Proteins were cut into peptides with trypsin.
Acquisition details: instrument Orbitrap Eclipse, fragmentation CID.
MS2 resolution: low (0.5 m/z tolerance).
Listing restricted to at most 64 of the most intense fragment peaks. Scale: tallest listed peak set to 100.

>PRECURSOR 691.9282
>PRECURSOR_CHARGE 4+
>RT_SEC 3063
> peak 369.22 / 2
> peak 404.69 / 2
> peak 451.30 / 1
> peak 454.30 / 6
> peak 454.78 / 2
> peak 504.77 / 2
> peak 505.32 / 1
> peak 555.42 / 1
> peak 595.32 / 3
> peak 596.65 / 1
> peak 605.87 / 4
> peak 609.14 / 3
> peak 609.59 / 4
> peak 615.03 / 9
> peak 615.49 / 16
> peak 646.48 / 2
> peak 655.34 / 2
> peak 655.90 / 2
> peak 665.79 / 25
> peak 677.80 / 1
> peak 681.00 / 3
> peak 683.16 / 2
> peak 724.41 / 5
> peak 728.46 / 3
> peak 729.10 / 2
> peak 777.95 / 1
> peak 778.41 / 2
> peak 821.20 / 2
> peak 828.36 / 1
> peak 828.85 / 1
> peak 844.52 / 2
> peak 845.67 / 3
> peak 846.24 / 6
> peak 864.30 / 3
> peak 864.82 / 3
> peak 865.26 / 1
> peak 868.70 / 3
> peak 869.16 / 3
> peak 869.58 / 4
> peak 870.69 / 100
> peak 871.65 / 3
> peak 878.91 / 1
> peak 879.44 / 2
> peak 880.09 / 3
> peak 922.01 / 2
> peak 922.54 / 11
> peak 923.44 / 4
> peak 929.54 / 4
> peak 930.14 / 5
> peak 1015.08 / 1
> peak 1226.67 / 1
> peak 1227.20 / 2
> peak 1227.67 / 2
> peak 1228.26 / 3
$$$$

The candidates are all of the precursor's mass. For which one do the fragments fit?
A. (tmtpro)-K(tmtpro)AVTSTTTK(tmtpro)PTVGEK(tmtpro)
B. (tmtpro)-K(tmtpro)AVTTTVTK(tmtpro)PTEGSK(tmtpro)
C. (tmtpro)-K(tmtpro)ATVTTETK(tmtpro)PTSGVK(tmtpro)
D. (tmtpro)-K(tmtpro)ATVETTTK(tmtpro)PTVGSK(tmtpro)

B

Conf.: near certain
Fragment ions:
m/z 615.49: b9 3+
m/z 922.54: y6
m/z 454.30: b3 2+
m/z 724.41: y4
m/z 929.54: y12 2+
m/z 605.87: b6 2+
m/z 923.44: y6 isotope
m/z 595.32: y3
m/z 728.46: y8 2+